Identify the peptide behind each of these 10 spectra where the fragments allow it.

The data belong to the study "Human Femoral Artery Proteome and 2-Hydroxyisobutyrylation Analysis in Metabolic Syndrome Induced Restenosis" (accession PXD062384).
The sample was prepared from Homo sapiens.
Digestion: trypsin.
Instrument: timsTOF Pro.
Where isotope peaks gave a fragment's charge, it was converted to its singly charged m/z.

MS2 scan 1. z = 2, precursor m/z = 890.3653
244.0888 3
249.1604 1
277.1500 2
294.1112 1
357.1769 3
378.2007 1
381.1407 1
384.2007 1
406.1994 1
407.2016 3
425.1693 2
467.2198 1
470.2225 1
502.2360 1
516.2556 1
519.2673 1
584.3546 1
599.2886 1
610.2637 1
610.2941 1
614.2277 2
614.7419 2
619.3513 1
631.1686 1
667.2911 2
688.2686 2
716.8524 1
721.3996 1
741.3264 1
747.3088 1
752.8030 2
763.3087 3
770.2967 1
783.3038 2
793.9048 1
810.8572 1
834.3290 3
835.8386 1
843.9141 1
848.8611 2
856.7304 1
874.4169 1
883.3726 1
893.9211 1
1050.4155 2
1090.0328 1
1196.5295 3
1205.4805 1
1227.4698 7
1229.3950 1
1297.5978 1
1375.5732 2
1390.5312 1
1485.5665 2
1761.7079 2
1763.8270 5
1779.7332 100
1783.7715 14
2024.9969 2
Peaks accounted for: [(763.3087, "y6"), (1227.4698, "y10"), (614.2277, "y10(2+)"), (277.1500, "b2 +IY"), (406.1994, "b3 +E"), (1390.5312, "b11"), (1485.5665, "y12-H2O"), (249.1604, "a2"), (378.2007, "a3")]
Peptide matches: {"IYEFPETDDEEENK with a sodium ion in place of a proton (+21.982 Da) (unlocalised)": 0.40}

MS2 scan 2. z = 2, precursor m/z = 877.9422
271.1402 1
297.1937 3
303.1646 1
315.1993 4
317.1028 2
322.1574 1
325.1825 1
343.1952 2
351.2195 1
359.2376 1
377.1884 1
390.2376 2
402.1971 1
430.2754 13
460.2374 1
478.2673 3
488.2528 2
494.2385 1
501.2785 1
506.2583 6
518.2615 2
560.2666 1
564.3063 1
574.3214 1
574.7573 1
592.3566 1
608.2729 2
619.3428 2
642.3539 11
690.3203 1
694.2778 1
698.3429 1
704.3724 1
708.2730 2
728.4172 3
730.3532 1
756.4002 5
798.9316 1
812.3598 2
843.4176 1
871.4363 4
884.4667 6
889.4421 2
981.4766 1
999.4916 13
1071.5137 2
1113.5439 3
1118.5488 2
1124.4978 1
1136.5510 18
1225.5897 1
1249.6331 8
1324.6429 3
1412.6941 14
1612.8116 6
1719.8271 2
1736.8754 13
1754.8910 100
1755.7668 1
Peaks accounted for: [(359.2376, "y3 +ALR"), (430.2754, "y4 +A"), (642.3539, "y6 +PD"), (884.4667, "y8 +QN"), (1136.5510, "y10 +HD"), (1249.6331, "y11 +L"), (1412.6941, "y12 +Y"), (1612.8116, "y14 +SI"), (343.1952, "b4"), (506.2583, "b5 +Y"), (619.3428, "b6 +L"), (756.4002, "b7 +H"), (871.4363, "b8 +D"), (999.4916, "b9 +Q"), (1113.5439, "b10 +N"), (1118.5488, "y10-H2O"), (560.2666, "y10-NH3(2+)"), (698.3429, "y12-NH3(2+)"), (325.1825, "b4-H2O"), (488.2528, "b5-H2O"), (981.4766, "b9-H2O"), (690.3203, "b13-NH3(2+)"), (478.2673, "a5"), (1754.8910, "precursor"), (390.2376, "int IYL"), (494.2385, "int LHDQ")]
Peptide matches: {"AASIYLHDQNPDAALR": 0.99}
Calculated mass: 1753.8747 Da | Mass error: -2.8 ppm | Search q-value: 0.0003 | Protein's organism: Homo sapiens

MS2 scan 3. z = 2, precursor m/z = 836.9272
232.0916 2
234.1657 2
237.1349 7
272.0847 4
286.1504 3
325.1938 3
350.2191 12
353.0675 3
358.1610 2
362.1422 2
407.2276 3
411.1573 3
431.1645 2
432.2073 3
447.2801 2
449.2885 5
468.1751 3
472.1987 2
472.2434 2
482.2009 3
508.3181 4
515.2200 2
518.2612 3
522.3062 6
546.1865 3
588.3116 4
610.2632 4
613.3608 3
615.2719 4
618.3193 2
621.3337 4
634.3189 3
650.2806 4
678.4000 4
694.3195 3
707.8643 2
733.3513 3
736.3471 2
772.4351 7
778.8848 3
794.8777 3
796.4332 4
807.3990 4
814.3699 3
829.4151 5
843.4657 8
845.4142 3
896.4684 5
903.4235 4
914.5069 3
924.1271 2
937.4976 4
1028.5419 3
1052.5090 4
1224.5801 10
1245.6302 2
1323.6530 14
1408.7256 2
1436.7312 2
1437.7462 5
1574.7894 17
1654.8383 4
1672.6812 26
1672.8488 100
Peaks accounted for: [(522.3062, "y4"), (937.4976, "y8"), (1052.5090, "y9 +D"), (1224.5801, "y11 +GD"), (1323.6530, "y12 +V"), (1436.7312, "y13 +L"), (237.1349, "b2 +VH"), (350.2191, "b3 +L"), (449.2885, "b4 +V"), (621.3337, "b6 +GD"), (807.3990, "b8 +DA"), (778.8848, "y14-NH3(2+)"), (1672.8488, "precursor")]
Peptide matches: {"VHLVGDDAAC[+57.0215]IAYIR": 0.99}
Calculated mass: 1671.8403 Da | Mass error: -0.3 ppm | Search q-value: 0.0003 | Protein's organism: Homo sapiens

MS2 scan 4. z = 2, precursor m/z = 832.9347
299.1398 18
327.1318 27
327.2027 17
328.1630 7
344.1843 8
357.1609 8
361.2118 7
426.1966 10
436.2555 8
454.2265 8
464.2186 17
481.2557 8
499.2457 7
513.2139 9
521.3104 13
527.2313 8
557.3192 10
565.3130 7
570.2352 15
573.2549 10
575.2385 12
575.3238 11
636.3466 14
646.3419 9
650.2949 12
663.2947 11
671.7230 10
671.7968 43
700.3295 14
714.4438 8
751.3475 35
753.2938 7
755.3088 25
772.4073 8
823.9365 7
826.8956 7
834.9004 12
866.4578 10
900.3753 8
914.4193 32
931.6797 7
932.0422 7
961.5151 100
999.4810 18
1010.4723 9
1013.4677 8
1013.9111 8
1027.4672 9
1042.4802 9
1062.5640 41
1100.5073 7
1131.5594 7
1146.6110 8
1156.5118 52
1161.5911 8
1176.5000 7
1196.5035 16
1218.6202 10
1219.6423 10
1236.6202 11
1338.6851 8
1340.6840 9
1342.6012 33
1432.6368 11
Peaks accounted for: [(565.3130, "y4"), (636.3466, "y5 +A"), (961.5151, "y8 +PVE"), (481.2557, "y8(2+)"), (1062.5640, "y9 +T"), (1338.6851, "y11 +FE"), (327.2027, "b3 +VNL"), (823.9365, "precursor-H2O(2+)")]
Peptide matches: {"VNLFETPVEAQYVR": 0.75}

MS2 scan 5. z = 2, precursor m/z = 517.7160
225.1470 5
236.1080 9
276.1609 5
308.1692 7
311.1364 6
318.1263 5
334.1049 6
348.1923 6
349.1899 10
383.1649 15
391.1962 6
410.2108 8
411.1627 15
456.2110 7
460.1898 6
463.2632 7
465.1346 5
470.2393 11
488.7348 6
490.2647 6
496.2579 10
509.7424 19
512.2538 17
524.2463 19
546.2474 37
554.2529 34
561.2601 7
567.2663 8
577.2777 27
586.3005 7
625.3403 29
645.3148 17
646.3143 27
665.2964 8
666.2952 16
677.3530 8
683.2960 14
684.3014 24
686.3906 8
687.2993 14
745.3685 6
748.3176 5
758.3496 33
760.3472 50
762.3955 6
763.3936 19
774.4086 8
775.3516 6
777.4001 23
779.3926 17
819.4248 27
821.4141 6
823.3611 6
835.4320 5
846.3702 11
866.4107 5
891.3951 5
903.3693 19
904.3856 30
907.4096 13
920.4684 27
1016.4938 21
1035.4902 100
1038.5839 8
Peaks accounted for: [(391.1962, "y3 +SER"), (554.2529, "y4 +Y"), (683.2960, "y5 +E"), (846.3702, "y6 +Y"), (903.3693, "y7 +G"), (665.2964, "y5-H2O")]
Peptide matches: {"MGYEYSER": 0.90}
Calculated mass: 1033.4175 Da | Mass error: -0.0 ppm | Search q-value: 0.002 | Protein's organism: Homo sapiens

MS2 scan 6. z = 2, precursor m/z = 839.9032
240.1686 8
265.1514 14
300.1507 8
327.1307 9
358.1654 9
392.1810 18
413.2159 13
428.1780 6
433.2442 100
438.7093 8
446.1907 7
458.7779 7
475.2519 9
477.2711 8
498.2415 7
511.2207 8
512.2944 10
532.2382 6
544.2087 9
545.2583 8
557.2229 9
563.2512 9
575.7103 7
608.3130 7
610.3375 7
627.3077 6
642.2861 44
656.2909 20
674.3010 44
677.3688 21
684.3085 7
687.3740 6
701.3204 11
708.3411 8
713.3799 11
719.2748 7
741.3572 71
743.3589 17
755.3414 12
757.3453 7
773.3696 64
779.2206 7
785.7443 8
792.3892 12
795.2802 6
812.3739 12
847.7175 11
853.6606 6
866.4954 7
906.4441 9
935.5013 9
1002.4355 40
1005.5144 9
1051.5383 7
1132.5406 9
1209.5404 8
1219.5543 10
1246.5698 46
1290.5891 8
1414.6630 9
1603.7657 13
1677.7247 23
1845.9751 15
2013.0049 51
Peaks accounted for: [(265.1514, "y2 +VF"), (433.2442, "y4 +PA"), (677.3688, "y6 +PF"), (792.3892, "y7 +D"), (906.4441, "y9 +GG"), (1005.5144, "y10 +V"), (358.1654, "b3 +VEE"), (674.3010, "b6 +STQ"), (773.3696, "b7 +V"), (1002.4355, "b10 +GGD"), (1246.5698, "b12 +PF"), (1414.6630, "b14 +PA"), (656.2909, "b6-H2O"), (812.3739, "b8-H2O"), (327.1307, "int GGDP"), (446.1907, "int ESTQ")]
Peptide matches: {"VEESTQVGGDPFPAVF": 0.90}
Calculated mass: 1677.7886 Da | Mass error: +1.9 ppm | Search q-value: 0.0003 | Protein's organism: Homo sapiens

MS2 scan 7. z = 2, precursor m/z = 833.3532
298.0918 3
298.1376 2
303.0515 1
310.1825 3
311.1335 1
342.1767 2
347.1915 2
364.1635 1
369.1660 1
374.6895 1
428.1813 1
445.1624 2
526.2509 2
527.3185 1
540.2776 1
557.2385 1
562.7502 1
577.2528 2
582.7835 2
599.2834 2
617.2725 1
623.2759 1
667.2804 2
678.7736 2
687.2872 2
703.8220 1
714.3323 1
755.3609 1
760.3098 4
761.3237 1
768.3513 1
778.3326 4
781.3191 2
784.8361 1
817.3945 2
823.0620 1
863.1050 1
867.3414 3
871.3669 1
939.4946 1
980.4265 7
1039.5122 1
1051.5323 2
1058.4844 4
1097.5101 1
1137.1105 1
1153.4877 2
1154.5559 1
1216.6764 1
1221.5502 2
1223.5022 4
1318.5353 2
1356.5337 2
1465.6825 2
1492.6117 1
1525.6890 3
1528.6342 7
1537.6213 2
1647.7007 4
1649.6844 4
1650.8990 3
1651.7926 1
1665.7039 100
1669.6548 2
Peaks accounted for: [(526.2509, "y4"), (760.3098, "y6 +PD[+21.9819]"), (1058.4844, "y9 +GLQ"), (1221.5502, "y10 +Y"), (1528.6342, "y12 +C[+57.0215]F"), (298.0918, "b2 +HC[+57.0215]"), (445.1624, "b3 +F"), (778.3326, "b6 +YGL"), (1356.5337, "b11"), (678.7736, "b11(2+)"), (1665.7039, "precursor")]
Peptide matches: {"HC[+57.0215]FYGLQPDSEYK plus a sodium ion in place of a proton (+21.982 Da), site not determined": 0.40}

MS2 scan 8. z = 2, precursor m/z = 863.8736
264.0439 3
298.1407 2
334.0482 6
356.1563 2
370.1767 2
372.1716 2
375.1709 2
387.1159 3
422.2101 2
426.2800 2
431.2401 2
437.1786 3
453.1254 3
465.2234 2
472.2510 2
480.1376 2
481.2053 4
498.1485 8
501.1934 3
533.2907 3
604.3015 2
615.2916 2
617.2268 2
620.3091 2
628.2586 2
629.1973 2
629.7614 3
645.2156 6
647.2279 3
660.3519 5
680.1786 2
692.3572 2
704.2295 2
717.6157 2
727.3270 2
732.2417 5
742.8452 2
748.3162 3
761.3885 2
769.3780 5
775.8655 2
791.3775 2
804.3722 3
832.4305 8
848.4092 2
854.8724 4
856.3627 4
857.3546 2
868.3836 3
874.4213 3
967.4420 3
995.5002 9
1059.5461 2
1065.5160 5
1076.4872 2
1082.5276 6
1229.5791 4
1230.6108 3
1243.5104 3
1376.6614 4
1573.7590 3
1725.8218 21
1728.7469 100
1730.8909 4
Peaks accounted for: [(431.2401, "y3 +FHK"), (660.3519, "y5 +QT"), (761.3885, "y6 +T"), (832.4305, "y7 +A"), (995.5002, "y8 +Y"), (1082.5276, "y9 +S"), (1229.5791, "y10 +F"), (615.2916, "y10(2+)"), (1376.6614, "y11 +F"), (498.1485, "b3 +C[+119.0041]QF"), (645.2156, "b4 +F"), (732.2417, "b5 +S"), (1065.5160, "y9-NH3"), (334.0482, "b2-NH3"), (480.1376, "b3-H2O"), (854.8724, "precursor-H2O(2+)")]
Peptide matches: {"C[+119.0041]QFFSYATQTFHK": 0.85}
Calculated mass: 1725.7279 Da | Mass error: +2.7 ppm | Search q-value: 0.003 | Protein's organism: Homo sapiens

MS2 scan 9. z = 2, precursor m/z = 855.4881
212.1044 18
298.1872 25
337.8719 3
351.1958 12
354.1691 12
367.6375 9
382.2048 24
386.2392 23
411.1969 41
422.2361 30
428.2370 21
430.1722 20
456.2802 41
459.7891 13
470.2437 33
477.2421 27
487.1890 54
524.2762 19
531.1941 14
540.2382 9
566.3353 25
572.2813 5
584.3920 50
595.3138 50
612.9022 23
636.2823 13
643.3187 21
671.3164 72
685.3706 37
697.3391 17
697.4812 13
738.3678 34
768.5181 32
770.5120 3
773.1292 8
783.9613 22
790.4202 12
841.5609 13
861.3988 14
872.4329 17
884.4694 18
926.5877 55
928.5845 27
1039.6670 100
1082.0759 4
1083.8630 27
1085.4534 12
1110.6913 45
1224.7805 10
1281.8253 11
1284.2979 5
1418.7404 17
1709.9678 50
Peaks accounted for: [(584.3920, "y5"), (697.4812, "y6 +L"), (768.5181, "y7 +A"), (926.5877, "y9 +SA"), (1039.6670, "y10 +I"), (1110.6913, "y11 +A"), (430.1722, "b5"), (487.1890, "b6 +G"), (671.3164, "b8 +LA"), (212.1044, "int GGP"), (470.2437, "int PMGLA")]
Peptide matches: {"SGGPMGLAISAALKPALR": 0.90}
Calculated mass: 1708.9658 Da | Mass error: -2.4 ppm | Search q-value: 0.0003 | Protein's organism: Homo sapiens

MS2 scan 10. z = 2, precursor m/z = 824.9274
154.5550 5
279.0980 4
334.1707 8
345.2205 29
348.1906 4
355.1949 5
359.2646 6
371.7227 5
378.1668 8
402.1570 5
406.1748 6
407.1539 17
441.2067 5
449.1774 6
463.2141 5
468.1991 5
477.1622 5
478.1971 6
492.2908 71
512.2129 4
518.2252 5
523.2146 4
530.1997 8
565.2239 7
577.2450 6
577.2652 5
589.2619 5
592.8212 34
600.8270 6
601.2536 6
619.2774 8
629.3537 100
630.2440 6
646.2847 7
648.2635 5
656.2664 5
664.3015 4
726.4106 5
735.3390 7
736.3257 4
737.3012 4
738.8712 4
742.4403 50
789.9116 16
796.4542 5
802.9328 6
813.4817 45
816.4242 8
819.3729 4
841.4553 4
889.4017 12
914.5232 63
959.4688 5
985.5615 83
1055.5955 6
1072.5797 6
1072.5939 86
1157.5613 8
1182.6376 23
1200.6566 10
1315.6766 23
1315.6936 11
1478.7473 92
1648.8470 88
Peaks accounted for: [(345.2205, "y3 +LGR"), (492.2908, "y4 +F"), (629.3537, "y5 +H"), (742.4403, "y6 +L"), (813.4817, "y7 +A"), (914.5232, "y8 +T"), (985.5615, "y9 +A"), (1072.5939, "y10 +S"), (1200.6566, "y11 +Q"), (600.8270, "y11(2+)"), (1315.6766, "y12 +D"), (1478.7473, "y13 +Y"), (334.1707, "b3 +AVY"), (577.2652, "b5 +DQ"), (664.3015, "b6 +S"), (735.3390, "b7 +A"), (1157.5613, "b11"), (796.4542, "y7-NH3"), (1182.6376, "y11-H2O"), (646.2847, "b6-H2O"), (889.4017, "b9-H2O"), (816.4242, "precursor-NH3(2+)"), (1648.8470, "precursor"), (279.0980, "int YD"), (378.1668, "int VYD")]
Peptide matches: {"AVYDQSATALHFLGR": 0.99}
Calculated mass: 1647.8369 Da | Mass error: +2.0 ppm | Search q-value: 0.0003 | Protein's organism: Homo sapiens